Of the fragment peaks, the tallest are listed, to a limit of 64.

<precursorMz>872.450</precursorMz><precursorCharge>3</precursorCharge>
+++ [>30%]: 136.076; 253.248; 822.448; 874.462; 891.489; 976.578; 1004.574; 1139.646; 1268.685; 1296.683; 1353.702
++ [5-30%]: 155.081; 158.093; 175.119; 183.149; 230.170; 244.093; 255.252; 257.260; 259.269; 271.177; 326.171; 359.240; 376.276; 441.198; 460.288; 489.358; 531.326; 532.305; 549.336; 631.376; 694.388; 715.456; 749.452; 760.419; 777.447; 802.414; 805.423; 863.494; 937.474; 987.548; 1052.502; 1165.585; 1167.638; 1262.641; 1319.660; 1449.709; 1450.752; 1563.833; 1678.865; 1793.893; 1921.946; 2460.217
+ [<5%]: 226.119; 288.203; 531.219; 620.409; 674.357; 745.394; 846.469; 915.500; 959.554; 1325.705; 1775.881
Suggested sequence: [TMT6plex]-YRVENLYEGPLDDQYATAIR (0.99)
Mods: a TMT 6/10/11-plex tag on the N-terminus | Elemental formula: C114[13C]4H180N29[15N]O37 | Backbone bonds with an ion: 17 of 19 | Measured neutral mass: 2614.328 Da | Residues the ladder does not order: Y1-R2, V3-E4
Peaks accounted for: Imm-Y = 136.08, GP internal = 155.08, y(1)-NH3 = 158.09, y(1) = 175.12, whole tag = 230.17, EN internal = 244.09, y(2)-NH3 = 271.18, y(2) = 288.20, PLD internal = 326.17, y(3) = 359.24, PLDD internal = 441.20, y(4) = 460.29, y(5) = 531.33, b(2)-NH3 = 532.31, b(2) = 549.34, a(3) = 620.41, b(3)-NH3 = 631.38, y(6) = 694.39, a(4) = 749.45, b(4)-NH3 = 760.42, b(4) = 777.45, y(7)-NH3 = 805.42, y(7) = 822.45, a(5) = 863.49, b(5)-NH3 = 874.46, b(5) = 891.49, y(8) = 937.47, a(6) = 976.58, b(6)-NH3 = 987.55, b(6) = 1004.57, y(9) = 1052.50, a(7) = 1139.65, y(10) = 1165.59, b(7) = 1167.64, y(11) = 1262.64, a(8) = 1268.69, b(8) = 1296.68, y(12) = 1319.66, a(9) = 1325.71, b(9) = 1353.70, b(10) = 1450.75, b(11) = 1563.83, b(12) = 1678.87, b(13)-H2O = 1775.88, b(13) = 1793.89, b(14) = 1921.95

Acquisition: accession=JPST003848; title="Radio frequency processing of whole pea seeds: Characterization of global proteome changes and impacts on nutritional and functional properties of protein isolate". Sample organism: Lathyrus oleraceus subsp. oleraceus. Experimental condition: material: seed protein isolate. Digestion enzyme: trypsin. Spectra from Q Exactive.